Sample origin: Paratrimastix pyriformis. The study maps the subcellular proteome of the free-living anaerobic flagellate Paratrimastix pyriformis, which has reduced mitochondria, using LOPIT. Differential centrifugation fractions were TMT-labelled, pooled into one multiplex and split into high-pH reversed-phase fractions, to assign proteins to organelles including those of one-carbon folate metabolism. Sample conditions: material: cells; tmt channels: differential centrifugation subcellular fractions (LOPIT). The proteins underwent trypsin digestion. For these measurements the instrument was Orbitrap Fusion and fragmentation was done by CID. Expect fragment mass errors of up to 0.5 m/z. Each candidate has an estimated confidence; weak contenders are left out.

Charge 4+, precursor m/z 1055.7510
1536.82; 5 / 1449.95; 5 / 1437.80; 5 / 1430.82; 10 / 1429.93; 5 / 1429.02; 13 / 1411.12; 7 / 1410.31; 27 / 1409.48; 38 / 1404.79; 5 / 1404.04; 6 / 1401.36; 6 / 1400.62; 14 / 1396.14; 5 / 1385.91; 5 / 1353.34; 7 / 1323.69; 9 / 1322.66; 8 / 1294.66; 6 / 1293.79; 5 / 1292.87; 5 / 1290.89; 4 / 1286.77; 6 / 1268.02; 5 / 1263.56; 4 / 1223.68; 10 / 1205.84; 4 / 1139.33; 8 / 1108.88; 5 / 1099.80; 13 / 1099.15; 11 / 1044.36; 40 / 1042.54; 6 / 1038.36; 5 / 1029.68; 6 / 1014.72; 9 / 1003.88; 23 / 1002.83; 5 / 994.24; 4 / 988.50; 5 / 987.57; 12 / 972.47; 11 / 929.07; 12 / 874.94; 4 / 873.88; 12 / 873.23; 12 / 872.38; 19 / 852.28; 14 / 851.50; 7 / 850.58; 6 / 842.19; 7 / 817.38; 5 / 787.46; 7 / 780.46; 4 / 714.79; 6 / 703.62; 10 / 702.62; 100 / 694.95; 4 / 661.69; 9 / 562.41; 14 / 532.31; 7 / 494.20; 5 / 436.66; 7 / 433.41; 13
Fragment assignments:
702.62 → y11++
1409.48 → b24++
1003.88 → y17++
562.41 → y3
433.41 → y2
987.57 → y7
972.47 → b15++
1099.15 → b18-H2O++
1223.68 → b9
1322.66 → b10
1139.33 → y20++
787.46 → y13++
1042.54 → b17-H2O++
1294.66 → a10
1449.95 → y25++
988.50 → y7 isotope
1536.82 → b12
Proposed sequence: [TMT6plex]-TWC[Carbamidomethyl]TDGSSVVLTDYEGTIMEGDGIPTSMDPNVEGK[TMT6plex]
Chance of being right: 90%
Alternative assignments: none found
PTMs: a TMT 6/10/11-plex tag on the N-terminus, carbamidomethylation on C3 and a TMT 6/10/11-plex tag on K35 | Molecular formula: C174[13C]8H285N41[15N]2O65S3 | Precursor error: +1.4 ppm | Bonds covered: 10 of 34 | Protein match: CUB domain-containing protein (PAPYR_7798, A0ABQ8UGP8) | Taxon: Paratrimastix pyriformis | Specificity: one end was not made by the enzyme | Residues the ladder does not order: T1-V9, L11-T12, D13-E15, G16-I18, M19-D22, G23-I24, P25-M28, D29-V32, G34-K35